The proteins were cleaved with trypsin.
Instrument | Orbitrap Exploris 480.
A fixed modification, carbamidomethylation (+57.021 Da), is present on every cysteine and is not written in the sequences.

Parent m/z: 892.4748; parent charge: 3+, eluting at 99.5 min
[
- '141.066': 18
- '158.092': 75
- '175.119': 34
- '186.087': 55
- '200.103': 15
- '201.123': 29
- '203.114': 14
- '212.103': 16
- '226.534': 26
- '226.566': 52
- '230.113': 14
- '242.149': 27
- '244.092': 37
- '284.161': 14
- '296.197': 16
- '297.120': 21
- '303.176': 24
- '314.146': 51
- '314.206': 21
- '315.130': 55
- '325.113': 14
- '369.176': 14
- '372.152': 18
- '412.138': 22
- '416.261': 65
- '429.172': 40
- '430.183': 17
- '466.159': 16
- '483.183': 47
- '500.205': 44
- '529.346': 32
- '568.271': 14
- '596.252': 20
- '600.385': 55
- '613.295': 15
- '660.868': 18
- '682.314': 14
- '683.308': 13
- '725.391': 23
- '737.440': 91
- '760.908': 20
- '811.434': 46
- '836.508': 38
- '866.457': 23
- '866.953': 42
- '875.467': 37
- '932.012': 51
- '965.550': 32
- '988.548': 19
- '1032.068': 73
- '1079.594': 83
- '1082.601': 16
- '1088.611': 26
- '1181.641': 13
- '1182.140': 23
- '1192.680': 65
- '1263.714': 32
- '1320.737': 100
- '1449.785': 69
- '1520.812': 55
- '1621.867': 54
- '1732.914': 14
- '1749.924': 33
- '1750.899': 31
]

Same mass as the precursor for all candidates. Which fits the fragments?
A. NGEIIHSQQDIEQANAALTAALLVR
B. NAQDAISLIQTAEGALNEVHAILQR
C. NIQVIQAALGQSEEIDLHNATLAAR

The answer is B, NAQDAISLIQTAEGALNEVHAILQR. Ion matches (b and y): 1 for A, 31 for B and 1 for C.

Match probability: 0.99
Marked peaks: [(158.092, "a(2)"), (175.119, "y(1)"), (186.087, "b(2)"), (200.103, "int AQ"), (201.123, "int IS"), (212.103, "int QT-H2O"), (230.113, "int QT"), (242.149, "int IQ"), (244.092, "int QD"), (296.197, "int ISL-H2O"), (297.120, "b(3)-NH3"), (303.176, "y(2)"), (314.146, "b(3)"), (314.206, "int ISL"), (315.130, "int AQD"), (416.261, "y(3)"), (429.172, "b(4)"), (483.183, "b(5)-NH3"), (500.205, "b(5)"), (529.346, "y(4)"), (600.385, "y(5)"), (613.295, "b(6)"), (660.868, "y(12) 2+"), (682.314, "b(7)-H2O"), (725.391, "y(13) 2+"), (737.440, "y(6)"), (760.908, "y(14) 2+"), (811.434, "y(15) 2+"), (836.508, "y(7)"), (866.457, "y(16)-H2O 2+"), (866.953, "y(16)-NH3 2+"), (875.467, "y(16) 2+"), (932.012, "y(17) 2+"), (965.550, "y(8)"), (988.548, "y(18) 2+"), (1032.068, "y(19) 2+"), (1079.594, "y(9)"), (1088.611, "y(20) 2+"), (1181.641, "y(22) 2+"), (1182.140, "y(22) 2+ isotope"), (1192.680, "y(10)"), (1263.714, "y(11)"), (1320.737, "y(12)"), (1449.785, "y(13)"), (1520.812, "y(14)"), (1621.867, "y(15)"), (1732.914, "y(16)-NH3"), (1749.924, "y(16)")]